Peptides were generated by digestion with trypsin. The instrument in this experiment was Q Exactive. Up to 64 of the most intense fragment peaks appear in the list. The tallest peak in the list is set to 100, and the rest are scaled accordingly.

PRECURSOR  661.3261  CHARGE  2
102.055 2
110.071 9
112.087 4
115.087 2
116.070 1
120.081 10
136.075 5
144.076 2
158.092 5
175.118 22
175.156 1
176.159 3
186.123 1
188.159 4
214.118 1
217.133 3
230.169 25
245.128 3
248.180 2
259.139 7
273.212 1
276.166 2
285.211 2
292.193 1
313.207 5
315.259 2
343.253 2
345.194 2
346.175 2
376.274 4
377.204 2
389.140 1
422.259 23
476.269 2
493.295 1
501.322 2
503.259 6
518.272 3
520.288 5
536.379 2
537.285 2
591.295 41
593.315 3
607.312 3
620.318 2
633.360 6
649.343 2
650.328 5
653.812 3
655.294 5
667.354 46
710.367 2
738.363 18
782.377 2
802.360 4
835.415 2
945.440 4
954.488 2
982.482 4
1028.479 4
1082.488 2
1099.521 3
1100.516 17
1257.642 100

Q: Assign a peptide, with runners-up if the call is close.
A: [+229.1629]-M[+15.9949]YDFPFTR
Probability correct: 99%

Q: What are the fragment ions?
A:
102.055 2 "n/a"
110.071 9 "n/a"
112.087 4 "Imm-R-NH3"
115.087 2 "n/a"
116.070 1 "n/a"
120.081 10 "Imm-F"
136.075 5 "Imm-Y"
144.076 2 "n/a"
158.092 5 "y1-NH3+"
175.118 22 "y1+"
175.156 1 "n/a"
176.159 3 "n/a"
186.123 1 "n/a"
188.159 4 "n/a"
214.118 1 "n/a"
217.133 3 "n/a"
230.169 25 "tag ion"
245.128 3 "n/a"
248.180 2 "n/a"
259.139 7 "y2-NH3+"
273.212 1 "n/a"
276.166 2 "y2+"
285.211 2 "n/a"
292.193 1 "n/a"
313.207 5 "n/a"
315.259 2 "n/a"
343.253 2 "n/a"
345.194 2 "n/a"
346.175 2 "internal-PFT"
376.274 4 "n/a"
377.204 2 "b1+"
389.140 1 "n/a"
422.259 23 "n/a"
476.269 2 "b2-CH4SO+"
493.295 1 "n/a"
501.322 2 "n/a"
503.259 6 "y4-NH3+"
518.272 3 "n/a"
520.288 5 "y4+"
536.379 2 "n/a"
537.285 2 "n/a"
591.295 41 "b3-CH4SO+"
593.315 3 "n/a"
607.312 3 "n/a"
620.318 2 "n/a"
633.360 6 "n/a"
649.343 2 "y5-H2O+"
650.328 5 "y5-NH3+"
653.812 3 "n/a"
655.294 5 "b3+"
667.354 46 "y5+"
710.367 2 "n/a"
738.363 18 "b4-CH4SO+"
782.377 2 "y6+"
802.360 4 "b4+"
835.415 2 "b5-CH4SO+"
945.440 4 "y7+"
954.488 2 "n/a"
982.482 4 "b6-CH4SO+"
1028.479 4 "b6-H2O+"
1082.488 2 "n/a"
1099.521 3 "n/a"
1100.516 17 "n/a"
1257.642 100 "n/a"

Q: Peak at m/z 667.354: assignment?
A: The identity of the m/z 667.354 peak is y5+: the last 5 residues (FPFTR), charge 1+.

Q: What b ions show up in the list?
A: b1, b3 and b4.

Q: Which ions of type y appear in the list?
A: y1, y2, y4, y5, y6 and y7.

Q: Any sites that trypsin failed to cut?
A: It has none.